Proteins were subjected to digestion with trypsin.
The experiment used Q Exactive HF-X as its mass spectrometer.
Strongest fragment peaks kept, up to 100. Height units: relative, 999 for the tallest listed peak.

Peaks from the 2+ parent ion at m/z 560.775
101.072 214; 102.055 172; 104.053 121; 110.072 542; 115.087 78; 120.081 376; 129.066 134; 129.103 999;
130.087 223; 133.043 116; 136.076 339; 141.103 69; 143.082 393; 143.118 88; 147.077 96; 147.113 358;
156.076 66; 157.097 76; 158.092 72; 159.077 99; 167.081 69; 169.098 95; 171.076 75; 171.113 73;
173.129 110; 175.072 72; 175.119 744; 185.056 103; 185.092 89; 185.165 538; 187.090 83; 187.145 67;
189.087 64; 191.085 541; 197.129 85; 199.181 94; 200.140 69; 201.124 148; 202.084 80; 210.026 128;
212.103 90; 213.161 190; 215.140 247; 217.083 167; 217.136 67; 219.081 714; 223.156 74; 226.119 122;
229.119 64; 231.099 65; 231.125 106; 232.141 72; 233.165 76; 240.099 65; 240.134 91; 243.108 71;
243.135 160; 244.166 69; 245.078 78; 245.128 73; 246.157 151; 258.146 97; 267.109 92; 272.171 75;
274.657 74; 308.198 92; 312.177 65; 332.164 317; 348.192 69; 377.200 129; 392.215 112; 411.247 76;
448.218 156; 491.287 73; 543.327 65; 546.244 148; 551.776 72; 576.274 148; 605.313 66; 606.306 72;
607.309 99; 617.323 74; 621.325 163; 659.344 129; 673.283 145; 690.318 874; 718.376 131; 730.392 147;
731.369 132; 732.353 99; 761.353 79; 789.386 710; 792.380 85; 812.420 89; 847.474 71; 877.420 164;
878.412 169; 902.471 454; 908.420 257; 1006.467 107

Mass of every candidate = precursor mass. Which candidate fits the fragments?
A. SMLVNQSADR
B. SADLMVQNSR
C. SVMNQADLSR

Pick A, SMLVNQSADR.

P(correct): 99%
Ion assignments:
mz,ion
690.318,y6
175.119,y1
219.081,b2
789.386,y7
191.085,a2
902.471,y8
332.164,b3
101.072,Q immonium
448.218,y4
576.274,y5
104.053,M immonium
158.092,y1-17
551.776,prec-18^2